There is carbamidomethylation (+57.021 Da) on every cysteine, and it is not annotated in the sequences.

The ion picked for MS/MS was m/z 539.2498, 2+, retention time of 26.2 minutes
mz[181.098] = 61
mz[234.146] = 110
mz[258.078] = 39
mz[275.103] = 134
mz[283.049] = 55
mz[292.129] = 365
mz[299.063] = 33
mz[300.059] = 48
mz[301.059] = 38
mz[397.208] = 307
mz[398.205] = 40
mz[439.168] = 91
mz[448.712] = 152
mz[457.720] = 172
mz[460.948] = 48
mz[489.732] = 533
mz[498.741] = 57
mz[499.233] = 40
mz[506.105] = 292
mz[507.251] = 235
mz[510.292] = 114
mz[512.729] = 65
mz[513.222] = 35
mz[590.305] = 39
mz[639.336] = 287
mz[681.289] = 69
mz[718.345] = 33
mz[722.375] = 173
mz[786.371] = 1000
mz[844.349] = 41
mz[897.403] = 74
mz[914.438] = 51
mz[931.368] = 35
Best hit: YQM[+15.9949]ELYSK
Estimated probability: 99%
Mods: oxidation on M3
Molecular formula: C48H72N10O16S
Explained intensity: 69%
Bonds covered: 6 of 7
Taxon: Plasmodium falciparum
Measured neutral mass: 1076.485 Da
Annotation:
234.146 y2
275.103 b2-NH3
292.129 b2
397.208 y3
439.168 b3
448.712 y7-H2O(2+)
457.720 y7(2+)
507.251 prec-CH4SO(2+)
510.292 y4
639.336 y5
681.289 b5
722.375 y6-CH4SO
786.371 y6
844.349 b6
897.403 y7-NH3
914.438 y7

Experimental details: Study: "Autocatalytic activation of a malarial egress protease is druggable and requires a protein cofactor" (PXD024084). The material is from Plasmodium falciparum 3D7. The sample: material: schizonts (in human erythrocytes); extract: anti-HA immunoprecipitate, SDS-PAGE gel band; fraction: gel band A. Digestion protease: trypsin. Note that the data were acquired on Orbitrap Fusion Lumos with CID fragmentation.